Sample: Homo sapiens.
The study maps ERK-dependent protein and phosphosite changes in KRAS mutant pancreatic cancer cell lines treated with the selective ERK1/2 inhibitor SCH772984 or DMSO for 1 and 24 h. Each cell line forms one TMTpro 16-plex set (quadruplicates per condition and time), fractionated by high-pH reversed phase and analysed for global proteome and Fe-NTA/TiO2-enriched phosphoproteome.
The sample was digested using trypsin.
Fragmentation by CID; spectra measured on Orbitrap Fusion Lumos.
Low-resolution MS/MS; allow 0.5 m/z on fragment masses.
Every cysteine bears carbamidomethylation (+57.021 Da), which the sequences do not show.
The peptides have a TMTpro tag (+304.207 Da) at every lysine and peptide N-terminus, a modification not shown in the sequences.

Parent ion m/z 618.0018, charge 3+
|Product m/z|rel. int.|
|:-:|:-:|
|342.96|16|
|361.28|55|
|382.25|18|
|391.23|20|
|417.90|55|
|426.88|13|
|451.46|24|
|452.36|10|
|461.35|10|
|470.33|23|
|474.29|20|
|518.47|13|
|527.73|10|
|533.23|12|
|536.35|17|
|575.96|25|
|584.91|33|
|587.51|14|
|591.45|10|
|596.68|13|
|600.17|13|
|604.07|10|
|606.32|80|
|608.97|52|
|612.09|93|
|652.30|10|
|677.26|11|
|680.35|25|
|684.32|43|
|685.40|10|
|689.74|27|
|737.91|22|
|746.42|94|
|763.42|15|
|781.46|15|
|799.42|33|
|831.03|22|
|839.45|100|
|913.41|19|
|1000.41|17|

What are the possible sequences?
DLFTASNDPLLWR (almost certain)

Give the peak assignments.
839.45 = b12^2+; 746.42 = b11^2+; 612.09 = parent-H2O^3+; 361.28 = y2; 684.32 = y5; 584.91 = b8^2+; 799.42 = y6; 689.74 = b10^2+; 575.96 = b8-H2O^2+; 680.35 = b3; 470.33 = b6^2+; 391.23 = y6-H2O^2+ or b4^2+; 474.29 = y3; 913.41 = y7; 1000.41 = y8; 536.35 = y9^2+; 781.46 = b4; 763.42 = b4-H2O; 518.47 = b7-H2O^2+; 533.23 = b2; 685.40 = y5 13C; 461.35 = b6-H2O^2+

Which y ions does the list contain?
y2, y3, y5, y6, y7, y8 and y9.

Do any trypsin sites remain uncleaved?
No missed sites.

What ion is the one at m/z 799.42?
The peak at m/z 799.42 comes from y6, that is, the last 6 residues (DPLLWR), charge 1+.